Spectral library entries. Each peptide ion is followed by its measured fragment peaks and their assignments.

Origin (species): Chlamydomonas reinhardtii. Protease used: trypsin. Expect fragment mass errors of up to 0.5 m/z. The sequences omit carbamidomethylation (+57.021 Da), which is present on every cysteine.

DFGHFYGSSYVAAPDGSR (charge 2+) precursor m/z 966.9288
531.2 57 y5+
532.2 25 y5+ isotope
602.3 32 y6+
604.4 22 b5+
673.3 39 y7+
674.4 20 y7+ isotope
758.9 26
767.4 31 b6+
768.4 23
772.7 20
807.6 23 y15++
836.3 27 b16++ or y16++
838.3 20
910.0 71
911.0 31
914.4 20
931.4 43
932.3 39
949.4 100
950.4 87
958.3 34
1023.6 24
1031.7 28
1166.5 41 y12+
1167.6 58
1168.5 23
1173.8 21
1174.8 21
1260.6 21 b11+
1261.5 36
1329.6 37 y13+
1330.6 71
1331.6 52
1332.6 43
1402.7 24 b13+
1403.6 56
1404.6 25
1476.6 22 y14+
1477.7 49
1478.7 31
How sure: 99%

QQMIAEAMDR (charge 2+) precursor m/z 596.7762
240.1 2
257.1 1
290.1 2 y2+
371.1 9 b3-NH3+
372.1 2 b3-NH3+ isotope
421.2 4 y3+
446.7 2
456.3 7
457.2 1
468.8 2
484.2 14 b4-NH3+
485.3 2 b4-NH3+ isotope
492.3 11 y4+
493.3 2 y4+ isotope
496.4 3
555.3 8 b5-NH3+
556.3 2 b5-NH3+ isotope
578.3 40
579.5 13
584.5 1
587.1 1
588.0 100 p-H2O++
621.3 9 y5+
622.3 2 y5+ isotope
646.8 2
660.9 2
677.7 2
684.3 4 b6-NH3+
685.3 2 b6-NH3+ isotope
692.3 28 y6+
693.3 8 y6+ isotope
729.4 1
747.4 1
755.4 4 b7-NH3+
756.4 1 b7-NH3+ isotope
789.1 1
805.4 4 y7+
806.5 2 y7+ isotope
936.5 5 y8+
937.5 2 y8+ isotope
How sure: 99%

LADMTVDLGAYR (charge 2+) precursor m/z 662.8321
283.2 11 b3-NH3+
300.2 29 b3+
338.2 18 y2+
355.2 16
409.3 26 y3+
466.3 82 y4+
467.2 14 y4+ isotope
494.0 19
514.3 16 b5-H2O+
519.3 22
532.3 24 b5+
562.0 22 y10-H2O++
569.4 23
570.6 16
579.4 35 y5+
613.4 28 b6-H2O+
631.4 31 b6+
644.6 12
650.5 23
654.1 82 p-H2O++
656.4 16
694.5 100 y6+
695.5 28 y6+ isotope
717.6 12
746.4 18 b7+
755.5 18
781.7 14
793.5 82 y7+
794.5 27 y7+ isotope
838.2 48
839.0 14
841.5 20 b8-H2O+
859.5 25 b8+
863.8 10
894.5 85 y8+
895.6 37 y8+ isotope
916.5 11 b9+
1025.6 19 y9+
1140.6 40 y10+
1141.6 22 y10+ isotope
How sure: 99%

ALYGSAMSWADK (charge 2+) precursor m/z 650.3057
262.2 4 y2+
303.2 5
333.2 4 y3+
348.2 4 b3+
405.2 3 b4+
439.4 3
492.3 3 b5+
519.3 10 y4+
545.3 4 b6-H2O+
549.4 20 y10-H2O++
558.4 100 y10++
563.2 8 b6+
564.0 3
606.3 16 y5+
607.3 6 y5+ isotope
611.7 3
614.5 3
615.4 3
632.4 9
640.6 4
641.4 27 p-H2O++
676.4 5 b7-H2O+
694.3 8 b7+
737.4 19 y6+
738.4 6 y6+ isotope
781.4 6 b8+
808.4 14 y7+
809.5 5 y7+ isotope
861.7 3
895.5 11 y8+
896.4 5 y8+ isotope
949.5 3 b9-H2O+
952.4 29 y9+
953.4 13 y9+ isotope
967.4 4 b9+
1038.6 4 b10+
1097.6 3 y10-H2O+
1115.5 30 y10+
1116.6 15 y10+ isotope
1153.6 3 b11+
How sure: 99%